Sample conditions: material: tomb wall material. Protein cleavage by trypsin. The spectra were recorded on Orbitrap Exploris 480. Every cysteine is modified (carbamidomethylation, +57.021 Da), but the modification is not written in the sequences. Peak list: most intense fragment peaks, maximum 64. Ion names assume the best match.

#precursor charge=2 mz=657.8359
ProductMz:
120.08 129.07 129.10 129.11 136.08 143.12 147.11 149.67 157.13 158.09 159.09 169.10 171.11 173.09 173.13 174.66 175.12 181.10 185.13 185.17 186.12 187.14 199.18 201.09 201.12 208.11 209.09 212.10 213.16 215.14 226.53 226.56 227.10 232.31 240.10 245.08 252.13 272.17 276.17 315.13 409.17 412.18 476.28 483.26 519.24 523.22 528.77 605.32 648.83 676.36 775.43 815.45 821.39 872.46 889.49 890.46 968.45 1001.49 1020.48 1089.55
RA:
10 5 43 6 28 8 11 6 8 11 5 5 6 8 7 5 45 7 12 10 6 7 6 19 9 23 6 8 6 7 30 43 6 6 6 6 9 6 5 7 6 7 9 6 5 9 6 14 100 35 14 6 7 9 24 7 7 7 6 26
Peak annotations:
y1: 175.12
y2: 276.17
y4: 476.28
y5: 605.32
y6: 676.36
y7: 775.43
y8: 889.49
y10: 1089.55
y1-NH3: 158.09
y8-NH3: 872.46
y9-NH3: 1001.49
b2-H2O: 208.11
b2-NH3: 209.09
b4-NH3: 409.17
b5-NH3: 523.22
b8-H2O: 821.39
precursor-H2O^2: 648.83
int VA-CO: 143.12
int PA: 169.10
int VA: 171.11
int AE-CO: 173.09
int SL-CO: 173.13
int LT-CO: 187.14
int AE: 201.09
int SL: 201.12
int LT: 215.14
int AEN: 315.13
int PAEN: 412.18
R immonium: 129.11
Suggested sequence: QPAENVAESLTR
Confidence in the match: secure
Calculated mass: 1313.6575 Da | Error: -0.2 ppm | Matched intensity: 58% | Bond coverage: 8 of 11 | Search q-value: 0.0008